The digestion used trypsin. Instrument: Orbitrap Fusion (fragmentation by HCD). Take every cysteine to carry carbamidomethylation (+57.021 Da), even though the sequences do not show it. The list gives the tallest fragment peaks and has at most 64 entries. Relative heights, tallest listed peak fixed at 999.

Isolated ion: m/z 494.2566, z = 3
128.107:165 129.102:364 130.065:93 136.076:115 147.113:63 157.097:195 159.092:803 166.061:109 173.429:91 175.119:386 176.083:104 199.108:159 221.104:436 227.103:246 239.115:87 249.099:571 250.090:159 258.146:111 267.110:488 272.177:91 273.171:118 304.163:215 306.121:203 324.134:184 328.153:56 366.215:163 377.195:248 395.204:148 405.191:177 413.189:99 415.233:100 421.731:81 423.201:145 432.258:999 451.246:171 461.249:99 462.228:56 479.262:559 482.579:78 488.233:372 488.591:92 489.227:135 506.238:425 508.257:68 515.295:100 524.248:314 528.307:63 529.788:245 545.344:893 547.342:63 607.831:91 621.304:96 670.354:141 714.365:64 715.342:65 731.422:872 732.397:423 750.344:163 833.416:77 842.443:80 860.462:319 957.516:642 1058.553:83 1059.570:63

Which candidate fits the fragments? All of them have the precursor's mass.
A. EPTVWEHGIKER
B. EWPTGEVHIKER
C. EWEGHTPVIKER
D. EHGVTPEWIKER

The answer is D, EHGVTPEWIKER. Count of matched b and y ions: 7 for A, 6 for B, 5 for C and 18 for D.

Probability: 0.99
Peak labels: 432.258 is y3; 545.344 is y4; 731.422 is y5; 159.092 is imm. W; 957.516 is y7; 249.099 is b2-H2O; 479.262 is y7^2+; 267.110 is b2; 506.238 is b5-H2O; 175.119 is y1; 129.102 is internal-GV-CO; 860.462 is y6; 524.248 is b5; 227.103 is internal-PE; 529.788 is y8^2+; 304.163 is y2; 306.121 is b3-H2O; 157.097 is internal-GV; 324.134 is b3; 405.191 is b4-H2O; 451.246 is y11^3+; 366.215 is y5^2+; 750.344 is b7; 199.108 is internal-TP; 395.204 is a4; 423.201 is b4; 273.171 is y4^2+; 258.146 is internal-KE; 415.233 is y3-NH3; 621.304 is b6; 607.831 is y10^2+; 239.115 is a2; 421.731 is y6-H2O^2+; 328.153 is internal-TPE